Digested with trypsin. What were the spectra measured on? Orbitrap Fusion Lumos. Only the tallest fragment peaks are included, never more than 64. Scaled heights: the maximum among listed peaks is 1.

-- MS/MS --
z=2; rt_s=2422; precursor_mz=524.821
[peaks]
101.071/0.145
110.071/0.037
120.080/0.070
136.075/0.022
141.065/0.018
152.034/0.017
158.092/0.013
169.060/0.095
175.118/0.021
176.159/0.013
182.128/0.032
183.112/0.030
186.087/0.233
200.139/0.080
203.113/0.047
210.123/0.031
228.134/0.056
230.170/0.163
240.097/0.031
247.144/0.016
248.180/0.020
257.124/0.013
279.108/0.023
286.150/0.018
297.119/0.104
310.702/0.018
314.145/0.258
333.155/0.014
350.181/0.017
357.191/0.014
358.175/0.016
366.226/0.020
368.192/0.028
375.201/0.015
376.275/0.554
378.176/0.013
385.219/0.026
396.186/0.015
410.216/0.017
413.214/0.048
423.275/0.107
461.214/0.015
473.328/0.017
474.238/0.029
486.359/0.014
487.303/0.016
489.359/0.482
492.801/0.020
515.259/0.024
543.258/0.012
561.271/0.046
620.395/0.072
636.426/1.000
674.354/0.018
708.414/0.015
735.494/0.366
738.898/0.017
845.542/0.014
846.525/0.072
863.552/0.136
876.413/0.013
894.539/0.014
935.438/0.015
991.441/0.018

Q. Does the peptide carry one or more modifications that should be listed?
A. Yes (a TMT 6/10/11-plex tag on K7).

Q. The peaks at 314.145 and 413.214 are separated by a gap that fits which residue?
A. gap=99.069; residue=valine (V); residue mass=99.068

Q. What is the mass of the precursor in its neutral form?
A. M = (m/z − 1.00728) × 2 = 1047.627 Da.

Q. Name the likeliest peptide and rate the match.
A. GQQVFLK[TMT6plex], probability 99%

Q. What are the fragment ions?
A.
m/z 101.07: imm(Q)
m/z 120.08: imm(F)
m/z 158.09: a(2)
m/z 169.06: b(2)-NH3
m/z 186.09: b(2)
m/z 200.14: int. QV-CO
m/z 228.13: int. QV
m/z 230.17: intact tag
m/z 247.14: int. VF
m/z 257.12: int. QQ
m/z 286.15: a(3)
m/z 297.12: b(3)-NH3
m/z 314.15: b(3)
m/z 375.20: int. QVF
m/z 376.28: y(1)
m/z 385.22: a(4)
m/z 396.19: b(4)-NH3
m/z 413.21: b(4)
m/z 489.36: y(2)
m/z 543.26: b(5)-NH3
m/z 636.43: y(3)
m/z 735.49: y(4)
m/z 846.53: y(5)-NH3
m/z 863.55: y(5)

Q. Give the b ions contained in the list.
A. b2, b3 and b4.

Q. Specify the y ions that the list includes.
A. y1, y2, y3, y4 and y5.

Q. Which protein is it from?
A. Phosphodiesterase (PDE2A, A0ABI7ZMG5), residues 26 to 32 (shared; other genes: 1).